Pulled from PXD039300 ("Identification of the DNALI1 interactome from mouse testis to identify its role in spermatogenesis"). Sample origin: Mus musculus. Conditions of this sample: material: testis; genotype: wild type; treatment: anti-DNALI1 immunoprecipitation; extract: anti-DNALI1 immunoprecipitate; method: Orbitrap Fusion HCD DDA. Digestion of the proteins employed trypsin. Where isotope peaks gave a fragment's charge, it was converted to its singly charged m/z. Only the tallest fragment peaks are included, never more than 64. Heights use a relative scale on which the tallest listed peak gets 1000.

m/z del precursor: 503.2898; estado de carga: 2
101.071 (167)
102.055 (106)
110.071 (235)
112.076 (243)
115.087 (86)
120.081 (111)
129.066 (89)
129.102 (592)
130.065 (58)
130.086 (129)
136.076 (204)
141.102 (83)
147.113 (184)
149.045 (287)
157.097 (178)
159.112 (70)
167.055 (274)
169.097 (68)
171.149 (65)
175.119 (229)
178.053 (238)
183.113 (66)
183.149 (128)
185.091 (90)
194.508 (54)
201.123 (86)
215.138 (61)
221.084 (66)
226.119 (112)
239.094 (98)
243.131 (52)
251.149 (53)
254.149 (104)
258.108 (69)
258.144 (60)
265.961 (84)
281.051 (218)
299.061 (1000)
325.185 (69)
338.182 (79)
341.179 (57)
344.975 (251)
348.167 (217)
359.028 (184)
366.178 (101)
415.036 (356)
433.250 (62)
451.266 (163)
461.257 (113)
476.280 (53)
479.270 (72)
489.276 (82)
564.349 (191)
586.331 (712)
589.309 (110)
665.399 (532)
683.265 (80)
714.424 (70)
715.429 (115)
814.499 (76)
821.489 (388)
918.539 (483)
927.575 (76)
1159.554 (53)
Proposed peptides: {"SPK[Formyl]TLIYR": "85%", "SPK[Formyl]TLLYR": "5%"}
Mass alone cannot separate the I and L versions.
Modified residues: formylation on K3 | Precursor error: -0.4 ppm | Matched intensity: 24% | Precursor neutral mass: 1004.565 Da
Fragment assignments, taking the likeliest candidate: [(175.119, "y1"), (338.182, "y2"), (451.266, "y3"), (564.349, "y4"), (665.399, "y5"), (821.489, "y6"), (918.539, "y7"), (185.091, "b2"), (341.179, "b3"), (157.097, "a2"), (136.076, "immonium Y")]